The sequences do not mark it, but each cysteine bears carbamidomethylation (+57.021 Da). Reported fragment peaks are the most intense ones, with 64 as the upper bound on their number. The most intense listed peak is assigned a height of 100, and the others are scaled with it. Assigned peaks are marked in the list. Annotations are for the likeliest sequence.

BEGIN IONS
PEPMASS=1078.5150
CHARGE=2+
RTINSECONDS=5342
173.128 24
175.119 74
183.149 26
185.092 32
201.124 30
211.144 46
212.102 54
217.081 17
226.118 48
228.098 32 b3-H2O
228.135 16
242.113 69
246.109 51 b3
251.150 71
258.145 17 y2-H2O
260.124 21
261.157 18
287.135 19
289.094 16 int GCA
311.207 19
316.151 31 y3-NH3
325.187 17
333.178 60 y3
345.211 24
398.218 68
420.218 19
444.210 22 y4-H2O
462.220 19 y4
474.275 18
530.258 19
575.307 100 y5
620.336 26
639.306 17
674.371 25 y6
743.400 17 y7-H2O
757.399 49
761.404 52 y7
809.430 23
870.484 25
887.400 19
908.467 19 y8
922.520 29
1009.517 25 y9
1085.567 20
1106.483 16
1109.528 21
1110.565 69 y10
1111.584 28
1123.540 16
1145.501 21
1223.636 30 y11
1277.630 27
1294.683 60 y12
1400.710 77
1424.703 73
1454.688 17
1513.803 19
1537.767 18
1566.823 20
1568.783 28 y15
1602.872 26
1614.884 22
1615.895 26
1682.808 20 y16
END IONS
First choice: SASLDNGGCALTTFSVLEGEK
Reliability: near certain
Elemental formula: C90H146N24O35S | Theoretical neutral mass: 2155.0103 Da | Mass error: +2.4 ppm | Share of listed intensity explained: 33% | Backbone bonds with an ion: 13 of 20 | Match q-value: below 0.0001 | From protein: Sterol O-acyltransferase 1 (SOAT1, P35610) | Taxon: Homo sapiens | Observed mass: 2155.015 Da | Residues whose order the peaks leave open: S1-S3, L4-D5, G7-C9, G19-K21

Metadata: Species sampled: Homo sapiens. Recorded for this sample: strain: RT-112; material: cultured cells; genotype: empty vector control; health: urothelial carcinoma; medium: DMEM GlutaMAX with 10% fetal calf serum. Digestion: trypsin. Instrument = Q Exactive; fragmentation = HCD.